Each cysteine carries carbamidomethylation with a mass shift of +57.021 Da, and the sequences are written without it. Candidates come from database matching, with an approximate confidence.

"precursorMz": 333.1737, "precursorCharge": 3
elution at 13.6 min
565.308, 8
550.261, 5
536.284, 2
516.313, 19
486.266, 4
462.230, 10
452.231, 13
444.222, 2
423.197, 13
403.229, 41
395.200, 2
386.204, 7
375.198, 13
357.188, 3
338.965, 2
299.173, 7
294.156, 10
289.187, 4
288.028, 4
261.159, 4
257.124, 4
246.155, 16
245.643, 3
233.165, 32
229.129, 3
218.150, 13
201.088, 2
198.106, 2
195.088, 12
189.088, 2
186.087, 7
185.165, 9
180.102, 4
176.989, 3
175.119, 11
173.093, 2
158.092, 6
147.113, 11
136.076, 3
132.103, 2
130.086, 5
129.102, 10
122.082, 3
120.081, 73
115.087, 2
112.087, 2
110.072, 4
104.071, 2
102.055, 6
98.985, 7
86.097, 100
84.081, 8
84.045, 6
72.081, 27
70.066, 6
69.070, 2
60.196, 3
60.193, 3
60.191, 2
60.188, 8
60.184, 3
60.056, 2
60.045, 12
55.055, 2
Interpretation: GHVELSEAR (99%)
Modifications: none
Theoretical neutral mass: 996.4989 Da
Matched intensity: 42%
Measured neutral mass: 996.499 Da
Order taken from the database: G1-H2
Interpreted peaks:
565.308, 8 (?)
550.261, 5 (?)
536.284, 2 (b5)
516.313, 19 (?)
486.266, 4 (?)
462.230, 10 (y4)
452.231, 13 (?)
444.222, 2 (y4-H2O)
423.197, 13 (b4)
403.229, 41 (?)
395.200, 2 (a4)
386.204, 7 (?)
375.198, 13 (y3)
357.188, 3 (y3-H2O)
338.965, 2 (?)
299.173, 7 (?)
294.156, 10 (b3)
289.187, 4 (?)
288.028, 4 (?)
261.159, 4 (?)
257.124, 4 (?)
246.155, 16 (y2)
245.643, 3 (?)
233.165, 32 (?)
229.129, 3 (y2-NH3)
218.150, 13 (?)
201.088, 2 (?)
198.106, 2 (?)
195.088, 12 (b2)
189.088, 2 (?)
186.087, 7 (?)
185.165, 9 (?)
180.102, 4 (?)
176.989, 3 (?)
175.119, 11 (y1)
173.093, 2 (?)
158.092, 6 (y1-NH3)
147.113, 11 (?)
136.076, 3 (?)
132.103, 2 (?)
130.086, 5 (?)
129.102, 10 (?)
122.082, 3 (?)
120.081, 73 (?)
115.087, 2 (?)
112.087, 2 (Imm-R-NH3)
110.072, 4 (Imm-H)
104.071, 2 (?)
102.055, 6 (Imm-E)
98.985, 7 (?)
86.097, 100 (Imm-L/I)
84.081, 8 (?)
84.045, 6 (Imm-E-H2O)
72.081, 27 (Imm-V)
70.066, 6 (?)
69.070, 2 (?)
60.196, 3 (?)
60.193, 3 (?)
60.191, 2 (?)
60.188, 8 (?)
60.184, 3 (?)
60.056, 2 (?)
60.045, 12 (Imm-S)
55.055, 2 (?)

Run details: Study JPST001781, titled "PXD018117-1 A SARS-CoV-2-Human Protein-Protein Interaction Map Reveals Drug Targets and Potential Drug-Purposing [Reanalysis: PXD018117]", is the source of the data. Protease: trypsin. Instrument | Q Exactive Plus.